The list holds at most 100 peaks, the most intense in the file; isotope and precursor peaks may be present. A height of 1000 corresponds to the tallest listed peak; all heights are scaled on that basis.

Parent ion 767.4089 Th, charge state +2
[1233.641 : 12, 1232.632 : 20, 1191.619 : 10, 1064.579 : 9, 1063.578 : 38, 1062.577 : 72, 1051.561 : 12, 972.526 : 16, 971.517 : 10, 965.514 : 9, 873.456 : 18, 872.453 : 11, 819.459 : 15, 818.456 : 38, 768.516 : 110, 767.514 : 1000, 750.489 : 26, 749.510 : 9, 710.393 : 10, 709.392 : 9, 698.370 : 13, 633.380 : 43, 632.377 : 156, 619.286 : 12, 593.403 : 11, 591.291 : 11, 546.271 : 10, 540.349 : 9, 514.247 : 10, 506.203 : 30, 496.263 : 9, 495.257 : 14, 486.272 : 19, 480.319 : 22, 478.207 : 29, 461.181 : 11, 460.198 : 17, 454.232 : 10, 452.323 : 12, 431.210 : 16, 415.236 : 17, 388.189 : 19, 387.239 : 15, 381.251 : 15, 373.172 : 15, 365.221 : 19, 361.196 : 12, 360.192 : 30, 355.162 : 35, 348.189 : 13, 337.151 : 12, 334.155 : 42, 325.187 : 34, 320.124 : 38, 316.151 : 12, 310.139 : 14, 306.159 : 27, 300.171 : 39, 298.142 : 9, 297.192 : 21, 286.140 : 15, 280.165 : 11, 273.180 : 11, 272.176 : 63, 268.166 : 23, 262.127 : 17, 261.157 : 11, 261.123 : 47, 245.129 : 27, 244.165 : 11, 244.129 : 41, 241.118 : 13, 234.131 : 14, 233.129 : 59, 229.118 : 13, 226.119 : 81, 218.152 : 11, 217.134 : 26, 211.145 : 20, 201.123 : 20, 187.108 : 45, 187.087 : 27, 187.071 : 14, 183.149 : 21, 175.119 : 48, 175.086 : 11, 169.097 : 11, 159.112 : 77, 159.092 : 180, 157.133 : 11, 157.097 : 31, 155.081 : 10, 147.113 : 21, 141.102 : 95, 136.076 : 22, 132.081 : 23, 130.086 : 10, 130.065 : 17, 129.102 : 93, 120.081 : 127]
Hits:
1. GVSVEPFWPGLFAK - 99%
Modified residues: none
Monoisotopic mass: 1532.8028 Da
Precursor error: +0.3 ppm
Intensity explained: 31%
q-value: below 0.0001
Species: Mus musculus
Neutral mass: 1532.803 Da
Order taken from the database: G1-V2, P6-F7, P9-L11
Peak assignments: imm. W at 159.092, y6 at 632.377, imm. F at 120.081, a2 at 129.102, b3-H2O at 226.119, y9 at 1062.577, y6 13C at 633.380, b3 at 244.129, y7 at 818.456, y9 13C at 1063.578, b4-H2O at 325.187, b2 at 157.097, int PGL at 268.166, y1 at 147.113, y2-NH3 at 201.123, y3 at 365.221, int PGLFA at 486.272, int PGLF at 415.236, int PFW at 431.210, y7 13C at 819.459, int PFWPGL at 698.370, y3-NH3 at 348.189, int SVE at 316.151, y2 at 218.152, y1-NH3 at 130.086, b5-H2O at 454.232, y10 at 1191.619, int SVE-H2O at 298.142, y9 13C2 at 1064.579

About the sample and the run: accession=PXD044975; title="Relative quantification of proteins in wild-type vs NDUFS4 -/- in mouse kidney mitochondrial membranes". Sample: Mus musculus. The sample: material: kidney mitochondrial membranes; genotype: wild type; health: healthy; time: age 4-5 weeks. The proteins underwent trypsin digestion. MS/MS on Q Exactive HF, fragmentation by HCD.